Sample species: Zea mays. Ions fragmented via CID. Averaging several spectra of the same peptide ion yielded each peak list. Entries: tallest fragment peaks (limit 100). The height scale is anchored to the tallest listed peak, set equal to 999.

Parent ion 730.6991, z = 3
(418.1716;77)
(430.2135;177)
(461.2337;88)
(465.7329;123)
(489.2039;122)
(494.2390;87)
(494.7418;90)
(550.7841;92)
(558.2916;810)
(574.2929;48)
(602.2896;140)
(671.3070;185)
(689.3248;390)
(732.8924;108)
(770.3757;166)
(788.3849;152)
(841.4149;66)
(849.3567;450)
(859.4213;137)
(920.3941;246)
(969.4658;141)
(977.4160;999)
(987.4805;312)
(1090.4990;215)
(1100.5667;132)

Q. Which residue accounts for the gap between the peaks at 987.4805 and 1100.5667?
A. The peaks are 113.0862 apart, matching leucine or isoleucine (L/I) with residue mass 113.0841.

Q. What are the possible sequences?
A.
#1 C(+57.02)TGVALSVAAGLLGAC(+57.02)MPGTGAR, 99%

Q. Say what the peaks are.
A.
418.1716 b_4
461.2337 y_5
489.2039 b_5
558.2916 y_6
574.2929 a_6
602.2896 b_6
671.3070 b_7-H2O
689.3248 b_7
770.3757 b_8-H2O
788.3849 b_8
841.4149 b_9-H2O
849.3567 y_8
859.4213 b_9
920.3941 y_9
969.4658 b_11-H2O
977.4160 y_10
987.4805 b_11
1090.4990 y_11
1100.5667 b_12

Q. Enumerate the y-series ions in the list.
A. y5, y6, y8, y9, y10 and y11.